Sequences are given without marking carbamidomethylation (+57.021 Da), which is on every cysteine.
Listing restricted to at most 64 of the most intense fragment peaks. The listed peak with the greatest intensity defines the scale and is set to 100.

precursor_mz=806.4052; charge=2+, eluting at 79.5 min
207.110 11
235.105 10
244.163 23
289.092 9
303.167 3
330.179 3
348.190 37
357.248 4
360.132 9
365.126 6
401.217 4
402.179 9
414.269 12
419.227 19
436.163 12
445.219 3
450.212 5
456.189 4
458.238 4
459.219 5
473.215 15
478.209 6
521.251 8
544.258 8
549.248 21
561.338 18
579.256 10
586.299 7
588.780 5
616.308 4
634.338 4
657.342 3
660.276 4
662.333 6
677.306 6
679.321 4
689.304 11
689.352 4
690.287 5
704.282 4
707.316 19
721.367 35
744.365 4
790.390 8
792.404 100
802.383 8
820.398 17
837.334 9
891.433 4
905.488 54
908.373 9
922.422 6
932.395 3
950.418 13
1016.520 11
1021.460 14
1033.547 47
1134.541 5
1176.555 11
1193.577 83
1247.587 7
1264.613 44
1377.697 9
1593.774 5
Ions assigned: 244.163 [y(2) +PK] | 357.248 [y(3) +I] | 414.269 [y(4) +G] | 561.338 [y(5) +F] | 721.367 [y(6) +C] | 792.404 [y(7) +A] | 905.488 [y(8) +I] | 1033.547 [y(9) +Q] | 1193.577 [y(10) +C] | 1264.613 [y(11) +A] | 1377.697 [y(12) +L] | 689.352 [y(12)++] | 235.105 [b(2) +SF] | 348.190 [b(3) +L] | 419.227 [b(4) +A] | 579.256 [b(5) +C] | 707.316 [b(6) +Q] | 820.398 [b(7) +I] | 891.433 [b(8) +A] | 1016.520 [y(9)-NH3] | 1176.555 [y(10)-NH3] | 588.780 [y(10)-NH3++] | 1247.587 [y(11)-NH3] | 330.179 [b(3)-H2O] | 401.217 [b(4)-H2O] | 689.304 [b(6)-H2O] | 690.287 [b(6)-NH3] | 802.383 [b(7)-H2O] | 207.110 [a(2)] | 679.321 [a(6)] | 360.132 [internal-ACQ] | 365.126 [internal-CFG] | 402.179 [internal-CQI] | 436.163 [internal-ACFG] | 473.215 [internal-LACQ] | 478.209 [internal-CFGI]
Top hit: SFLACQIACFGIPK
Posterior probability: 99%
Modifications: only the fixed ones | Elemental formula: C73H114N18O19S2 | Theoretical neutral mass: 1610.7949 Da | Precursor error: +0.6 ppm | Bond coverage: 11 of 13 | Protein: BPTI/Kunitz inhibitor domain-containing protein (GSONMT00020253001, A0A060YTG0) | Position in protein: 70-83 | Measured neutral mass: 1610.796 Da | Order taken from the database: S1-F2, P13-K14

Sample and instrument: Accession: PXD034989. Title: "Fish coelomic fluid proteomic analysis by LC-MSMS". The proteins underwent trypsin digestion. Note that the instrument was timsTOF Pro.